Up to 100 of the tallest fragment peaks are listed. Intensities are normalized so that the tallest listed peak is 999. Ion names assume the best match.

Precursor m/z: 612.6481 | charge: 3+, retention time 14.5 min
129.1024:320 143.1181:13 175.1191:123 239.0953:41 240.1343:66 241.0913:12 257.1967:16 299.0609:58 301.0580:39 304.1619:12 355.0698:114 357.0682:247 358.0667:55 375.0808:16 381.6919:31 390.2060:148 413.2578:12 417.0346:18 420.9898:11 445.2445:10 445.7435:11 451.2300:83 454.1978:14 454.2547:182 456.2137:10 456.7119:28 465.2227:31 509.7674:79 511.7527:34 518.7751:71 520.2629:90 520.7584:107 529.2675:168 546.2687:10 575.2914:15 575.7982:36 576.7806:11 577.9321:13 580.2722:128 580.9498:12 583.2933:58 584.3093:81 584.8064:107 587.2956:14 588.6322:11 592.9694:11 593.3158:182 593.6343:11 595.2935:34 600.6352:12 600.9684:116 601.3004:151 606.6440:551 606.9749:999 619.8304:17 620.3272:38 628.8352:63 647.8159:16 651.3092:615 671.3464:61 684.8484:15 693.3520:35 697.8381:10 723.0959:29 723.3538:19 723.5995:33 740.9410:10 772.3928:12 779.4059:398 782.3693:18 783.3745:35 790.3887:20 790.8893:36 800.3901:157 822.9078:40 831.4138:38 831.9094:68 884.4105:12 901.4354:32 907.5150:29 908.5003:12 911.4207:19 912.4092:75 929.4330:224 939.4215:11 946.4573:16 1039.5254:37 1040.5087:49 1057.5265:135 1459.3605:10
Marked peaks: 606.9749 = precursor-NH3 3+ | 651.3092 = y5 | 606.6440 = precursor-H2O 3+ | 779.4059 = y6 | 929.4330 = b7 | 593.3158 = b9 2+ | 454.2547 = y7 2+ | 529.2675 = b8 2+ | 800.3901 = b6 | 390.2060 = y6 2+ | 1057.5265 = b8 | 580.2722 = y4 | 175.1191 = y1 | 520.7584 = b8-NH3 2+ | 584.8064 = b9-NH3 2+ | 520.2629 = b8-H2O 2+ | 451.2300 = y3 | 584.3093 = b9-H2O 2+ | 509.7674 = y8-H2O 2+ | 912.4092 = b7-NH3 | 518.7751 = y8 2+ | 831.9094 = b13 2+ 13C | 240.1343 = b2-NH3 | 628.8352 = b10 2+ | 671.3464 = b5 | 583.2933 = y9 2+ | 1040.5087 = b8-NH3 | 831.4138 = b13 2+ | 1039.5254 = b8-H2O | 790.8893 = y12 2+ 13C | 693.3520 = b11 2+ | 901.4354 = a7 | 465.2227 = b7 2+ | 381.6919 = y6-NH3 2+ | 790.3887 = y12 2+ | 911.4207 = b7-H2O | 619.8304 = b10-H2O 2+ | 257.1967 = KK internal | 647.8159 = y10 2+ | 684.8484 = b11-NH3 2+ | 413.2578 = b3 | 772.3928 = a6 | 304.1619 = y2 | 445.7435 = y7-NH3 2+ | 445.2445 = y7-H2O 2+ | 456.2137 = b7-H2O 2+
Matches:
#1 QKREEEEKKAEFER (confidence 0.99)
Theoretical neutral mass: 1834.9173 Da; Precursor error: +2.8 ppm; Bonds covered: 12 of 13; Species: Homo sapiens

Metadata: The origin of the sample is Homo sapiens. Conditions of this sample: strain: HEK293T; material: cells. Cleavage enzyme: trypsin. Fragmentation mode: HCD.